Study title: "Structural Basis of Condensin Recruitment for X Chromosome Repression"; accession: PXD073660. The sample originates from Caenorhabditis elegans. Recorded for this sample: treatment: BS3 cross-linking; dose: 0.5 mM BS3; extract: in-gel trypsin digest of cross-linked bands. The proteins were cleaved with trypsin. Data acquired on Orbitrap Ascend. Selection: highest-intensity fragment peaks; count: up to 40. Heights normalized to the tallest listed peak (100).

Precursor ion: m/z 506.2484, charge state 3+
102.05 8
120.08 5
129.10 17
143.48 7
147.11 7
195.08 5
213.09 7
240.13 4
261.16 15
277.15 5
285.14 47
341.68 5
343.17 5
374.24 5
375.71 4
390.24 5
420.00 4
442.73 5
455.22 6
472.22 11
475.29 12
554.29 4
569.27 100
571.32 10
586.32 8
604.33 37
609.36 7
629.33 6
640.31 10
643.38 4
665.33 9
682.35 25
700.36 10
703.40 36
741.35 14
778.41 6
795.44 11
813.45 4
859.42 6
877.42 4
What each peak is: 343.17 -> y3 +N(-17.03)AR; 472.22 -> y4 +E; 569.27 -> y5 +P; 285.14 -> y5(2+); 640.31 -> y6 +A; 741.35 -> y7 +T; 877.42 -> b7; 240.13 -> b2-18; 629.33 -> b5-18; 859.42 -> b7-18; 102.05 -> a1; 120.08 -> immonium F
ID: EKFEIETAPEN(-17.03)AR
Est. probability: 0.40
Could also be: none
Neutral mass: 1515.723 Da